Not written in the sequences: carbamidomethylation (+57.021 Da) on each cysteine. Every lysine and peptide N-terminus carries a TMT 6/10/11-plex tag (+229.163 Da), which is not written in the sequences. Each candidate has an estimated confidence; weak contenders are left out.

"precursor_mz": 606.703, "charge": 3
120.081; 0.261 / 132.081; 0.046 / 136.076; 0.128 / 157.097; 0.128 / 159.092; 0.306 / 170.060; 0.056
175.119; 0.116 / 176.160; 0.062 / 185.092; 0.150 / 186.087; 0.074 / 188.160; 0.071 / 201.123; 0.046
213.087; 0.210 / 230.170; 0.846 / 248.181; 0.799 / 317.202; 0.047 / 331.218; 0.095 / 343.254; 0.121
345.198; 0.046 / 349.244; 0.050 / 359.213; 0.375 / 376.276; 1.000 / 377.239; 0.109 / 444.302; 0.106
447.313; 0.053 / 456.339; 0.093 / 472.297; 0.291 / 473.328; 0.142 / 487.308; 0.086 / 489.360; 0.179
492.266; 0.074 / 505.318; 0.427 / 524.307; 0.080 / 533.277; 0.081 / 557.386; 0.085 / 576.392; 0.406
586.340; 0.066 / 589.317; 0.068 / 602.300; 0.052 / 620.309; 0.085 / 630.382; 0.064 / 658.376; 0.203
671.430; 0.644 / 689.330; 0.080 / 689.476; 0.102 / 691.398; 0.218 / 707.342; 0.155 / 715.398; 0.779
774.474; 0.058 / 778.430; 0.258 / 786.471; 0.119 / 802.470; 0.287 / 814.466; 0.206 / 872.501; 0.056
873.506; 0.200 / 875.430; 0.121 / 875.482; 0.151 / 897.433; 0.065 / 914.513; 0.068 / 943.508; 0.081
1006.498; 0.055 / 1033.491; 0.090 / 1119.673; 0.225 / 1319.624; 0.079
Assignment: ILTNMAAGQISIK - 0.99
Modified residues: only the fixed ones
Elemental formula: C75[13C]8H146N18[15N]2O22S
Cleavages seen: 10 of 12
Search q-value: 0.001
Measured neutral mass: 1817.087 Da
Ions assigned:
120.081; 0.261 (?) / 132.081; 0.046 (?) / 136.076; 0.128 (?) / 157.097; 0.128 (?) / 159.092; 0.306 (?) / 170.060; 0.056 (?)
175.119; 0.116 (?) / 176.160; 0.062 (?) / 185.092; 0.150 (?) / 186.087; 0.074 (?) / 188.160; 0.071 (?) / 201.123; 0.046 (?)
213.087; 0.210 (?) / 230.170; 0.846 (cleaved tag) / 248.181; 0.799 (?) / 317.202; 0.047 (?) / 331.218; 0.095 (?) / 343.254; 0.121 (b1)
345.198; 0.046 (?) / 349.244; 0.050 (?) / 359.213; 0.375 (?) / 376.276; 1.000 (y1) / 377.239; 0.109 (?) / 444.302; 0.106 (?)
447.313; 0.053 (?) / 456.339; 0.093 (b2) / 472.297; 0.291 (?) / 473.328; 0.142 (?) / 487.308; 0.086 (?) / 489.360; 0.179 (y2)
492.266; 0.074 (?) / 505.318; 0.427 (?) / 524.307; 0.080 (?) / 533.277; 0.081 (?) / 557.386; 0.085 (b3) / 576.392; 0.406 (y3)
586.340; 0.066 (?) / 589.317; 0.068 (?) / 602.300; 0.052 (?) / 620.309; 0.085 (?) / 630.382; 0.064 (?) / 658.376; 0.203 (?)
671.430; 0.644 (b4) / 689.330; 0.080 (?) / 689.476; 0.102 (y4) / 691.398; 0.218 (?) / 707.342; 0.155 (?) / 715.398; 0.779 (?)
774.474; 0.058 (a5) / 778.430; 0.258 (?) / 786.471; 0.119 (?) / 802.470; 0.287 (b5) / 814.466; 0.206 (?) / 872.501; 0.056 (?)
873.506; 0.200 (b6) / 875.430; 0.121 (?) / 875.482; 0.151 (?) / 897.433; 0.065 (?) / 914.513; 0.068 (?) / 943.508; 0.081 (?)
1006.498; 0.055 (?) / 1033.491; 0.090 (?) / 1119.673; 0.225 (?) / 1319.624; 0.079 (?)

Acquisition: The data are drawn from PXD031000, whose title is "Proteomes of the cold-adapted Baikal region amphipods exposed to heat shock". Experimental condition: organism: Eulimnogammarus cyaneus; material: whole body; mixed conditions: heat shock (24.6 °C, 24 h), control 6 °C before and after exposition, pooled reference. Protein cleavage by trypsin. The instrument used was Q Exactive. Multiply charged fragments may be listed at their singly charged m/z, since the data were charge-deconvoluted.